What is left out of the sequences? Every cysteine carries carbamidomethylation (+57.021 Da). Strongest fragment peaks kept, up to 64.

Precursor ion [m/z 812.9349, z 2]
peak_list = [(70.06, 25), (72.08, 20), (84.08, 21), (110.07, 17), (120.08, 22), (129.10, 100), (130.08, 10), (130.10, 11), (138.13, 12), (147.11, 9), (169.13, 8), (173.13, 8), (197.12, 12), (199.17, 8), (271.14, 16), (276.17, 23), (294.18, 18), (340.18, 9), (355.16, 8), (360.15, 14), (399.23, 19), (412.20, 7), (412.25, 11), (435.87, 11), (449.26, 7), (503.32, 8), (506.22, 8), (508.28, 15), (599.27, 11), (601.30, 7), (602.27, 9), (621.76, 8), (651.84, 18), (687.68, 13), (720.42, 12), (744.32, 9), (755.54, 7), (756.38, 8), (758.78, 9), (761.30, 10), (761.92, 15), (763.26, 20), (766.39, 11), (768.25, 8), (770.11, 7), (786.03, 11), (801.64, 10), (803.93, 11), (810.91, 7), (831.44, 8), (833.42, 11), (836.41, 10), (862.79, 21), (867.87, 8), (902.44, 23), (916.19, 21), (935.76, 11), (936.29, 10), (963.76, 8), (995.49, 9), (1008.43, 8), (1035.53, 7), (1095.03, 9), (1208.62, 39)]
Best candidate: [Formyl]-LFKPFDELVVDFK - unlikely, 35% / something else - likely, 65%
Precursor neutral mass: 1623.855 Da
Ions assigned: P immonium at 70.06; V immonium at 72.08; K-NH3 immonium at 84.08; F immonium at 120.08; y1-H2O at 129.10; y1-NH3 at 130.08; y1 at 147.11; b2-H2O at 271.14; y2-H2O at 276.17; y2 at 294.18; b3-H2O at 399.23; y4 at 508.28; y6 at 720.42; prec-H2O++ at 803.93; y7-H2O at 831.44; y10 at 1208.62

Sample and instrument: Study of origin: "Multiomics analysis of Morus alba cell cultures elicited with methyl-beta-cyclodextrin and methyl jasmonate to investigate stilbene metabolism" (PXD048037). Source organism: Morus alba. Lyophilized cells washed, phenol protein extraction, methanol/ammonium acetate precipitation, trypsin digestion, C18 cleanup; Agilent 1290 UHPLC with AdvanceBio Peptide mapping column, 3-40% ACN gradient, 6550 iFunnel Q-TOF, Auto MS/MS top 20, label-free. The sample: material: suspension culture cells; extract: total protein, phenol extraction, tryptic digest; time: 24 h. The protease used was trypsin. The mass spectrometer used was 6550 iFunnel Q-TOF LC/MS, with CID as the fragmentation method.